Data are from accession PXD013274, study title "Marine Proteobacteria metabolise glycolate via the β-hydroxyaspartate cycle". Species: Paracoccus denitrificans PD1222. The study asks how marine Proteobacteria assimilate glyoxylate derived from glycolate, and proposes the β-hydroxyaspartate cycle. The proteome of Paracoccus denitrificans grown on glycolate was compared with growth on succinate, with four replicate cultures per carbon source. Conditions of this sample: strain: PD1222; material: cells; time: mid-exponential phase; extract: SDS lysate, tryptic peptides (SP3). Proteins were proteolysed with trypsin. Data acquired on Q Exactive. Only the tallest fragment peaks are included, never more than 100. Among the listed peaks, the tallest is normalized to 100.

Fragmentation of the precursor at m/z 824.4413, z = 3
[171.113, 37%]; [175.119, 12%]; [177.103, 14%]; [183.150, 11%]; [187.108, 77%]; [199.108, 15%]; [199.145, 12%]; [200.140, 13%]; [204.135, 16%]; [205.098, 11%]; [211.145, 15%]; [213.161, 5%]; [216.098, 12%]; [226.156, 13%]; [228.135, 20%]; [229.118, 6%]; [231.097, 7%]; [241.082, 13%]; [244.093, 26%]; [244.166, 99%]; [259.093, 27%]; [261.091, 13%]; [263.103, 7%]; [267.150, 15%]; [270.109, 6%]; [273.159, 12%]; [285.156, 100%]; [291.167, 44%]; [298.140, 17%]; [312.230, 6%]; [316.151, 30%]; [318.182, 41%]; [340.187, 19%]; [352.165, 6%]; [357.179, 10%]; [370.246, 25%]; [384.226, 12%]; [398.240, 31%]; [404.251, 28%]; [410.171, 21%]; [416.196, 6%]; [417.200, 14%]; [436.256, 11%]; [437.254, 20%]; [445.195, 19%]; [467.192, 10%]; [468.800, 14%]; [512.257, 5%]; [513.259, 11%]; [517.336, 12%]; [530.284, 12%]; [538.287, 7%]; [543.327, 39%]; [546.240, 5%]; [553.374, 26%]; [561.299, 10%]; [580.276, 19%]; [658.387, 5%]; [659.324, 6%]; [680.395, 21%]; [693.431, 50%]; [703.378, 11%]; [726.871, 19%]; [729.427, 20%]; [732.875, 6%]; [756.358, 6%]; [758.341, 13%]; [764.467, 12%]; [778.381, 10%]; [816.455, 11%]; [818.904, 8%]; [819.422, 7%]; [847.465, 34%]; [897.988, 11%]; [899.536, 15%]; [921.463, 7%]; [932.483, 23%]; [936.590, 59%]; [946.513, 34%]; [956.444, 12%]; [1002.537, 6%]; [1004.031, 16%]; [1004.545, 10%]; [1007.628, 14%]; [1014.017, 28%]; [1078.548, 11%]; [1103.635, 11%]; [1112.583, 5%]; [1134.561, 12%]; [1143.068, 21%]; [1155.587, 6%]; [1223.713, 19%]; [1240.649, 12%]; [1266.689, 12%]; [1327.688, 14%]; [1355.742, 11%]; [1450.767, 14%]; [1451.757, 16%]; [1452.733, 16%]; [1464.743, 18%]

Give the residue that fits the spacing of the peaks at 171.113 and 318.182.
It works out to 147.069, which fits phenylalanine (F) (residue mass 147.068).

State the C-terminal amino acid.
It is lysine (K).

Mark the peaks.
y2 +PK (244.166); y5 +PLV (553.374); y9 (936.590); y9^2 (468.800); y10 +A (1007.628); y12 +SE (1223.713); y16^2 (847.465); y17^2 +T (897.988); y18^2 +P (946.513); y19^2 +D (1004.031); b2 +LG (171.113); b3 +F (318.182); b5 +FD (580.276); b7 +PT (778.381); y2-18 (226.156); b6-18 (659.324); internal EAP (298.140); internal PIE (340.187); internal GFF (352.165); internal PTGK (384.226); internal FFD (410.171); internal GFFD (467.192); internal PTPIE (538.287)

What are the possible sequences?
LGFFDPTPIEMSEAPTGKPLVPK [probable]

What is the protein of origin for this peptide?
Peptidoglycan glycosyltransferase (Pden_0585, A1AZK3), residues 392 to 414.

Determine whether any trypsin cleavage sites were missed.
No missed sites.

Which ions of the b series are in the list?
b2, b3, b5 and b7.

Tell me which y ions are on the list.
y2, y5, y9, y10, y12, y16, y17, y18 and y19.